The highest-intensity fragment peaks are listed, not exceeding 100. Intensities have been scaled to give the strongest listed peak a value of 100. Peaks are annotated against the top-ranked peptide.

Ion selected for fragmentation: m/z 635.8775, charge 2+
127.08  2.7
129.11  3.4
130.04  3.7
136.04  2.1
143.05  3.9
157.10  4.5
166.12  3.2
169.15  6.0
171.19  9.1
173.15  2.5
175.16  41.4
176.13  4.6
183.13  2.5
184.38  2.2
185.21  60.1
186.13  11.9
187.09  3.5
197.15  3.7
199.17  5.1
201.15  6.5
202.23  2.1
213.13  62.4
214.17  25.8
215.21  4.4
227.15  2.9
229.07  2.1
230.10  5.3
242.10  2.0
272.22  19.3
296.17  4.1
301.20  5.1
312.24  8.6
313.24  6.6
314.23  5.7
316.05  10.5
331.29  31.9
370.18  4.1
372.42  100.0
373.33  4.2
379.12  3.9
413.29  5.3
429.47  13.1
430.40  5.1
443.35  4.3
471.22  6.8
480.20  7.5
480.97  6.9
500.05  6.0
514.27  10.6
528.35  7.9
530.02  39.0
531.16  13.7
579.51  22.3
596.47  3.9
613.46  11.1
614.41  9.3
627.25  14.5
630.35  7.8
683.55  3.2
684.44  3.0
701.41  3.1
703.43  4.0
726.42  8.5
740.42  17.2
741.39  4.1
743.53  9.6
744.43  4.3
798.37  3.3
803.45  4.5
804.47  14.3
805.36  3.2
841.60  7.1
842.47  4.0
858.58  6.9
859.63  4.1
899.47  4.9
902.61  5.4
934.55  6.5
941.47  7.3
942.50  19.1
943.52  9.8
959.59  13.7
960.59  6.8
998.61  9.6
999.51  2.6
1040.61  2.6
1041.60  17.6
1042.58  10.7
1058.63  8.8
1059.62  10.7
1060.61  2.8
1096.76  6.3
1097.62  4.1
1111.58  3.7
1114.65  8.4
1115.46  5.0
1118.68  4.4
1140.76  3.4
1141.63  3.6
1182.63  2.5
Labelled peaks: 175.16 [y1] | 331.29 [y2] | 630.35 [y5] | 743.53 [y6] | 372.42 [y6++] | 858.58 [y7] | 959.59 [y8] | 1058.63 [y9] | 530.02 [y9++] | 579.51 [y10++] | 213.13 [b2] | 312.24 [b3] | 413.29 [b4] | 528.35 [b5] | 740.42 [b7] | 1096.76 [b10] | 157.10 [y1-H2O] | 514.27 [y4-NH3] | 726.42 [y6-NH3] | 941.47 [y8-H2O] | 942.50 [y8-NH3] | 1040.61 [y9-H2O] | 1041.60 [y9-NH3] | 185.21 [a2] | 741.39 [b7 13C] | 744.43 [y6 13C] | 859.63 [y7 13C] | 943.52 [y8-NH3 13C] | 960.59 [y8 13C] | 1042.58 [y9-NH3 13C] | 1097.62 [b10 13C]
Plausible peptides:
1. IVVTDLVAERR | 0.99
Mods: none
Molecular formula: C55H99N17O17
Backbone bonds with an ion: 9 of 10
Observed mass: 1269.740 Da
Order not shown by the fragments: A8-E9

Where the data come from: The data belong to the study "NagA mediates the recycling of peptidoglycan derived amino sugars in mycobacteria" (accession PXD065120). Organism(s): Mycolicibacterium smegmatis. Protease for the digest: trypsin. Instrument | Orbitrap Fusion. Expect fragment mass errors of up to 0.5 m/z.